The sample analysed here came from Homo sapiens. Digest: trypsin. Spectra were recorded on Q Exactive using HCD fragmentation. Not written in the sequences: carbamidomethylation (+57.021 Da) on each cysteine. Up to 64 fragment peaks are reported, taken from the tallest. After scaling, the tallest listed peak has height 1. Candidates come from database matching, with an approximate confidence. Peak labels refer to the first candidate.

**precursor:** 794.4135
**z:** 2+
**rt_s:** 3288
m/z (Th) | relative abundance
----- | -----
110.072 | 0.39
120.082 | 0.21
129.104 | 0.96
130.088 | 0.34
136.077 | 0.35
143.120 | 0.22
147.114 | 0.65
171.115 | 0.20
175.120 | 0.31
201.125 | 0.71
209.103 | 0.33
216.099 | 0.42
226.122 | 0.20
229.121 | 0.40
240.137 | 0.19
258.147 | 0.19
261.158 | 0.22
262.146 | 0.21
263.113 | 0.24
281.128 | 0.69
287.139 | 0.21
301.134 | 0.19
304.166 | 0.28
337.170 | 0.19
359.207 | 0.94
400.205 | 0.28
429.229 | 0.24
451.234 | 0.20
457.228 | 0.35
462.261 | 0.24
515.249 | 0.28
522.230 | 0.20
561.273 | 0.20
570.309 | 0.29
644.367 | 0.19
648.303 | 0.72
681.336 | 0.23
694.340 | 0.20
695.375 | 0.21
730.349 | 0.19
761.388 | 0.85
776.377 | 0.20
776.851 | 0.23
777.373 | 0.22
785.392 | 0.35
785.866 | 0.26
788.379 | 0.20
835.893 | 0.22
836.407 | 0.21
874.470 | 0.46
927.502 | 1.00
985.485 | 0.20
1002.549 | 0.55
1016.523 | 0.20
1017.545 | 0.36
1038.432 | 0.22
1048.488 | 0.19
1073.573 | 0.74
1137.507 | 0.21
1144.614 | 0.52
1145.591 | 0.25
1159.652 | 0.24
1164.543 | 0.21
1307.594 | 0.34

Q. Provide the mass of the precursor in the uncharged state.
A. In daltons, 1586.812, from (m/z − 1.00728) × 2.

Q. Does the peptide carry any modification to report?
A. None.

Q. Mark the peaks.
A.
y1 +R	175.120
y3 +PS	359.207
y5 +SD	561.273
y6 +S	648.303
y7 +L	761.388
y8 +I	874.470
y9 +Q	1002.549
y10 +A	1073.573
y11 +A	1144.614
b2 +DI	229.121
b5 +SQA	515.249
y8-NH3^2	429.229
a2	201.125
SQA internal	287.139

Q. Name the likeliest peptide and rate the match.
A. DISQAAQILSSDPSR
How sure: 0.99